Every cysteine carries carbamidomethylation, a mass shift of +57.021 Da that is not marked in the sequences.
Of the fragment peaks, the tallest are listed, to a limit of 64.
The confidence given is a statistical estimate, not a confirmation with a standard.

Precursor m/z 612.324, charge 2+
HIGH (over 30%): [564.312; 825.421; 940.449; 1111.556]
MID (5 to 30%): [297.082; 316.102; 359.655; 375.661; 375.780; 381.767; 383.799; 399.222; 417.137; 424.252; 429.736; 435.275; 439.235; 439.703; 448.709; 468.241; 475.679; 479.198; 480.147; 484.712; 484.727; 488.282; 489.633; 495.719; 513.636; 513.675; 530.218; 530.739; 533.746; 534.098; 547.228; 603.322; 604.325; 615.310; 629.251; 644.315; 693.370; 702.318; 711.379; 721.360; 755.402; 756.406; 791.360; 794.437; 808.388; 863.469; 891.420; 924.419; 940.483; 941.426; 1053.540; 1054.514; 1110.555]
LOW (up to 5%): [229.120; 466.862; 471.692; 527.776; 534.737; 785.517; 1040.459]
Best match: LGIDNFEFIR
Estimated confidence: 99%
Runners-up: none in contention
Chemical formula: C57H86N14O16
Intensity explained: 48%
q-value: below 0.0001
Source protein: Protein kinase C eta type (PRKCH, F1MY82)
Position in protein: 350-359
Species: Bos taurus
Order taken from the database: F8-R10
Ion assignments:
229.120: int. ID
399.222: b_4
435.275: y_3
564.312: y_4
603.322: parent-H2O++
693.370: y_5-H2O
711.379: y_5
808.388: y_6-NH3
825.421: y_6
940.449: y_7
1053.540: y_8
1110.555: y_9

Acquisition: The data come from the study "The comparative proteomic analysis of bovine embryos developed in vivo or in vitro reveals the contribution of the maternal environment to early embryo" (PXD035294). Sampled organism(s): Bos taurus. The study compares the proteome of bovine embryos developed in vivo (recovered from superovulated, inseminated donors) with embryos produced in vitro, to assess the maternal contribution to early development. Pools of 4 grade-1 embryos at five stages (4-6 cell, 8-12 cell, morula, compact morula, blastocyst) were analysed by label-free quantitative nanoLC-MS/MS, with 3-4 pools per origin and stage. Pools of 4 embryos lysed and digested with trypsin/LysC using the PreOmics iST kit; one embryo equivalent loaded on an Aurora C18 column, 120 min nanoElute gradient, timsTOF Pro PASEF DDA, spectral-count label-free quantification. Recorded for this sample: material: pool of 4 embryos; time: 8-12 cell stage. enzyme=trypsin. Tandem mass spectra were obtained on timsTOF.